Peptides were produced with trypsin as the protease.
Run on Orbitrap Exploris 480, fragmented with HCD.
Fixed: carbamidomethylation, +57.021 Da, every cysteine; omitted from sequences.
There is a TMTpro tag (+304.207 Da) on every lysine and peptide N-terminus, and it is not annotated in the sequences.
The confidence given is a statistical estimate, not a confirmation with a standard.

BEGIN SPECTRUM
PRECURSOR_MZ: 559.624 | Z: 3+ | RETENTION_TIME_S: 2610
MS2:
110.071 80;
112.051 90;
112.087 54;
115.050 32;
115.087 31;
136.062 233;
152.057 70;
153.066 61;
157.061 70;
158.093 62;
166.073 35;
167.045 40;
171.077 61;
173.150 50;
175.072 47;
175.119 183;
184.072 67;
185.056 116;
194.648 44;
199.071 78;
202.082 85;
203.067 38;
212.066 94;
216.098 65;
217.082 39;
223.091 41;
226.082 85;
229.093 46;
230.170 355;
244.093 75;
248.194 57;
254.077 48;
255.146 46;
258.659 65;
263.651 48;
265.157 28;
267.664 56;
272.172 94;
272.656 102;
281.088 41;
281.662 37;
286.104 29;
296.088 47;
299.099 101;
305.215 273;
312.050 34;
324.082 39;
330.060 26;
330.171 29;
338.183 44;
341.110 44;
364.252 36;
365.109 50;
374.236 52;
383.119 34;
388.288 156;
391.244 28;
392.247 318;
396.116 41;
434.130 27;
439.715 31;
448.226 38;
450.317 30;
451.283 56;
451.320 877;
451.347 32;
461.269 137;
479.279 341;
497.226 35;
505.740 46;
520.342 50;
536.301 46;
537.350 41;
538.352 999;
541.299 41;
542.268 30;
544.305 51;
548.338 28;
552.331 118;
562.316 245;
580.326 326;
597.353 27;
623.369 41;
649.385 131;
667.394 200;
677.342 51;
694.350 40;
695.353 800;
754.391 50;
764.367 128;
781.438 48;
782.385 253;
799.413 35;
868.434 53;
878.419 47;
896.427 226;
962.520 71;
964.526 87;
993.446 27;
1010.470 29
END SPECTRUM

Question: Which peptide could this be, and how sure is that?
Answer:
- SSTDSNNESK [99%]

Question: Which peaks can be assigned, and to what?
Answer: internal DS-CO 175.072, internal SN-H2O 184.072, internal DS-H2O 185.056, internal TD-H2O 199.071, internal SN 202.082, internal DS 203.067, internal NE-CO 216.098, internal TD 217.082, internal NE-H2O 226.082, internal NN 229.093, internal NE 244.093, tag ion 305.215, a1 364.252, b1 392.247, a2 451.283, y1 451.320, b2-H2O 461.269, b2 479.279, y2-H2O 520.342, y2 538.352, a3 552.331, b3-H2O 562.316, b3 580.326, y3-H2O 649.385, y3 667.394, b4-H2O 677.342, b4 695.353, a5 754.391, b5-H2O 764.367, y4 781.438, b5 782.385, a6 868.434, b6-H2O 878.419, b6 896.427, b7-NH3 993.446, b7 1010.470

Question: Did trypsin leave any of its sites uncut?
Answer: It has none.

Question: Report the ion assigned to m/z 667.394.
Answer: m/z 667.394, ion y3, the last 3 residues (ESK), charge 1+.

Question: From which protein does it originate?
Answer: Carboxypeptidase D (CPD, O75976), residues 873 to 882.

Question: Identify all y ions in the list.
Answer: y1, y2, y3 and y4.